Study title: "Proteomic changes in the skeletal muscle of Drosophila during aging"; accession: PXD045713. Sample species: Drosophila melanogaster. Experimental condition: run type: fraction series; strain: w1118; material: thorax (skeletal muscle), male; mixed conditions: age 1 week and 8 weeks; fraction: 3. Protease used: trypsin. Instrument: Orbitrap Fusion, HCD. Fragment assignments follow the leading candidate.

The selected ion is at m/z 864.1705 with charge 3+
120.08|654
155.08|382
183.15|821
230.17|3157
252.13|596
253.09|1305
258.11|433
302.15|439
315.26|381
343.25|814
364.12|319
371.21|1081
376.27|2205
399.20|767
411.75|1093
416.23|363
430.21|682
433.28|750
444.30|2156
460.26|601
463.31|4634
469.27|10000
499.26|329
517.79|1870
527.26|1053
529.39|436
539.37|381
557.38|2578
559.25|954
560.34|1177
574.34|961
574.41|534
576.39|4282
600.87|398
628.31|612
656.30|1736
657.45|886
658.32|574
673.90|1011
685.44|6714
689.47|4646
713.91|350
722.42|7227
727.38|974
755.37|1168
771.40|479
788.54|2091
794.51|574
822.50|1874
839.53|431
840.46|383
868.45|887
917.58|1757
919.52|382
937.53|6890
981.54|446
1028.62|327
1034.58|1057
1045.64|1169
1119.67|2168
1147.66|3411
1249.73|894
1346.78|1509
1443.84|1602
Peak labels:
imm. F: 120.08
int(PG): 155.08
cleaved tag: 230.17
int(PPG): 252.13
int(HD): 253.09
int(QE): 258.11
int(PGF): 302.15
a1: 315.26
b1: 343.25
y1: 376.27
int(PPGF): 399.20
b5 2+: 411.75
int(PGFQ): 430.21
b2: 444.30
b6-H2O 2+: 460.26
y2: 463.31
b6 2+: 469.27
b7 2+: 517.79
int(PPGFQ): 527.26
a3: 529.39
b3-H2O: 539.37
b3: 557.38
int(PGFQE): 559.25
b8 2+: 574.34
y3: 576.39
int(PPGFQE): 656.30
a4: 657.45
int(PGFQEV): 658.32
y10 2+: 673.90
b4: 685.44
y4: 689.47
y11-NH3 2+: 713.91
y11 2+: 722.42
y5: 788.54
a5: 794.51
b5: 822.50
y6: 917.58
b6-H2O: 919.52
b6: 937.53
y7-NH3: 1028.62
b7: 1034.58
y7: 1045.64
a8: 1119.67
b8: 1147.66
y9: 1249.73
y10: 1346.78
y11: 1443.84
Proposed sequence: (+229.16)-LTIQHDPLPPGFQEVLLSK(+229.16)
Reliability: 99%
Next best: nothing close
Elemental formula: C115[13C]8H198N26[15N]2O32 | Calculated monoisotopic mass: 2589.4936 Da | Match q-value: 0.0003 | Residues the ladder does not order: G11-F12